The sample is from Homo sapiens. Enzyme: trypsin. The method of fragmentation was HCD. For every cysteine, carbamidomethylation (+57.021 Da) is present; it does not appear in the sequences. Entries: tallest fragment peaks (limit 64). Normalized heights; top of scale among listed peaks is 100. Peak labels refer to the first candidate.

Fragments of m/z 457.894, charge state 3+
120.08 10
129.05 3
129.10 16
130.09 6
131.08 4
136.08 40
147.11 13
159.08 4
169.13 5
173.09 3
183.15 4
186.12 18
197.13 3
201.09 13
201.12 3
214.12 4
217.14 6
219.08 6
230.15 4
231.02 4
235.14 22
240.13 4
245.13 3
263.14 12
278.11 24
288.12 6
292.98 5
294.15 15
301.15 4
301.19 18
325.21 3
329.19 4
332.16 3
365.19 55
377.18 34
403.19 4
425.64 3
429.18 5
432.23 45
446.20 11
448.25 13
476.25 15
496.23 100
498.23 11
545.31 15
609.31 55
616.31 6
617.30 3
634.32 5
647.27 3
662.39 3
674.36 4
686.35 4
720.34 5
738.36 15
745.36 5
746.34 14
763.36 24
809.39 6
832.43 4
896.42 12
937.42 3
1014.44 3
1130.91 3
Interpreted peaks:
147.11,y1 +K
294.15,y2 +M[Oxidation]
365.19,y3 +A
496.23,y4 +M
609.31,y5 +I
738.36,y6 +E
809.39,y7 +A
896.42,y8 +S
263.14,b2 +VY
377.18,b3 +N
476.25,b4 +V
634.32,b6 +SA
763.36,b7 +E
129.10,y1-H2O
130.09,y1-NH3
230.15,y2-CH4SO
301.19,y3-CH4SO
432.23,y4-CH4SO
545.31,y5-CH4SO
674.36,y6-CH4SO
720.34,y6-H2O
832.43,y8-CH4SO
616.31,b6-H2O
617.30,b6-NH3
746.34,b7-NH3
235.14,a2
448.25,a4
131.08,int(SA-CO)
159.08,int(SA)
173.09,int(AE-CO)
186.12,int(NV-CO)
201.09,int(AE)
214.12,int(NV)
217.14,int(IM-CO)
219.08,int(AM[Oxidation])
245.13,int(IM)
278.11,int(YN)
288.12,int(SAE)
136.08,Y immonium
Suggested sequence: VYNVSAEIMAM[Oxidation]K 0.99
Molecular formula: C59H98N14O19S2; Explained intensity: 85%; Bonds covered: 10 of 11; Source protein: Macrophage scavenger receptor types I and II (MSR1, P21757); Taxon: Homo sapiens; Observed mass: 1370.660 Da; Order taken from the database: V1-Y2